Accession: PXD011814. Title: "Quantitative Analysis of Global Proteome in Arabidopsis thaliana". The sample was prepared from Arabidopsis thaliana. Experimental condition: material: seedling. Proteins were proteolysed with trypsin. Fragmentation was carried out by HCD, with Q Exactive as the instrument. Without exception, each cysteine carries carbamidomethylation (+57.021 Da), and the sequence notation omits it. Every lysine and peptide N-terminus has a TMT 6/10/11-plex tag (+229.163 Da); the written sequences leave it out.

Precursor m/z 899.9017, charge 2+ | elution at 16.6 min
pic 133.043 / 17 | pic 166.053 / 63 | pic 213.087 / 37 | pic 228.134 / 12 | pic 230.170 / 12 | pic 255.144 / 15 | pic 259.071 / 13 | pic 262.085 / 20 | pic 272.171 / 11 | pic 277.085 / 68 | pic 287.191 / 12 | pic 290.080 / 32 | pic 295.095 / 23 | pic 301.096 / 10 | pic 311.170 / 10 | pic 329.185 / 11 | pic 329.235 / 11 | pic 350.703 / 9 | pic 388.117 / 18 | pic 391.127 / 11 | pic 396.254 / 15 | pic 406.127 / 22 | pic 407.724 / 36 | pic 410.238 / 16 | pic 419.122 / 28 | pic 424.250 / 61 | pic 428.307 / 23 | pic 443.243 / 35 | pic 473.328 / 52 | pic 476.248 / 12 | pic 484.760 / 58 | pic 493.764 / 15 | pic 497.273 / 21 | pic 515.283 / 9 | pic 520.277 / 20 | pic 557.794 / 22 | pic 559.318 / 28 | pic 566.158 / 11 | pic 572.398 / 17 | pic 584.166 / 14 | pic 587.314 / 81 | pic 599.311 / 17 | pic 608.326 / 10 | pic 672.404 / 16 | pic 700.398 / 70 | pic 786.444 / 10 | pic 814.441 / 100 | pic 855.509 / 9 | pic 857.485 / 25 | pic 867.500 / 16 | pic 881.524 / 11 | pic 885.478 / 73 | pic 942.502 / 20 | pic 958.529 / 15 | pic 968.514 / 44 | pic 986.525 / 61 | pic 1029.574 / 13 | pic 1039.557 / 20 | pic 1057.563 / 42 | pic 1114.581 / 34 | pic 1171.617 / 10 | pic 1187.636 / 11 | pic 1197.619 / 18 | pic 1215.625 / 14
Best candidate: GHYLNATAGTCEEM(ox)
Certainty: 0.99
Alternatives: none in contention
Mods: oxidation on M14
Mass error: +1.3 ppm
Bond coverage: 12 of 13
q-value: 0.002
Peptide ends: one end was not made by the enzyme
Residues the ladder does not order: C11-E12
Fragment matches:
- 814.441: b5
- 587.314: b3
- 885.478: b6
- 700.398: b4
- 277.085: y2-H2O
- 166.053: y1
- 986.525: b7
- 424.250: b2
- 484.760: b7-H2O 2+
- 968.514: b7-H2O
- 1057.563: b8
- 1114.581: b9
- 290.080: CE internal
- 419.122: CEE internal
- 559.318: a3
- 857.485: a6
- 295.095: y2
- 406.127: y3-H2O
- 557.794: b9 2+
- 520.277: b8-H2O 2+
- 1039.557: b8-H2O
- 262.085: TC internal
- 1197.619: b10-H2O
- 133.043: imm. C(cam)
- 599.311: b10-H2O 2+
- 672.404: a4
- 958.529: a7
- 396.254: a2
- 493.764: b7 2+
- 1215.625: b10
- 584.166: y4
- 1029.574: a8
- 230.170: tag ion
- 228.134: LN internal
- 287.191: b1
- 391.127: TCE internal
- 1187.636: a10
- 566.158: y4-H2O
- 786.444: a5